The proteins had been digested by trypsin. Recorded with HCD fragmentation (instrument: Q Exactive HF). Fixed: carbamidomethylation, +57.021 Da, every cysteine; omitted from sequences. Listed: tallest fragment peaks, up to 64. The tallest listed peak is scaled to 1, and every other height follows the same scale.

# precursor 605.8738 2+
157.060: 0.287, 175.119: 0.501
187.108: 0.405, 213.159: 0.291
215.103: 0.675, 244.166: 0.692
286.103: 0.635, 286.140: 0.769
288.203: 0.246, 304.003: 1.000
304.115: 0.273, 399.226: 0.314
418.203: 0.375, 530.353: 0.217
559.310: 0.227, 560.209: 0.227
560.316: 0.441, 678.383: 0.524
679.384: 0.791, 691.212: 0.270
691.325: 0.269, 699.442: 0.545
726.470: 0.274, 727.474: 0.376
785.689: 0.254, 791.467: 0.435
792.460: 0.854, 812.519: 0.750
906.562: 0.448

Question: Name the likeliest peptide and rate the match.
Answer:
1. DVALLLTQIPK (confidence 99%)

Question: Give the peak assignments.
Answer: 187.11: a2, 215.10: b2, 244.17: y2, 286.14: b3, 399.23: b4, 699.44: y6, 812.52: y7

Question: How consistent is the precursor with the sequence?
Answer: The calculated m/z equals 605.8739; accordingly, the error equals -0.2 ppm.

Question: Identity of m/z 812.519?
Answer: m/z 812.519 represents y7, namely the last 7 residues (LLTQIPK), charge 1+.

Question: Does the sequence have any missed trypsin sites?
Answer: No site was missed.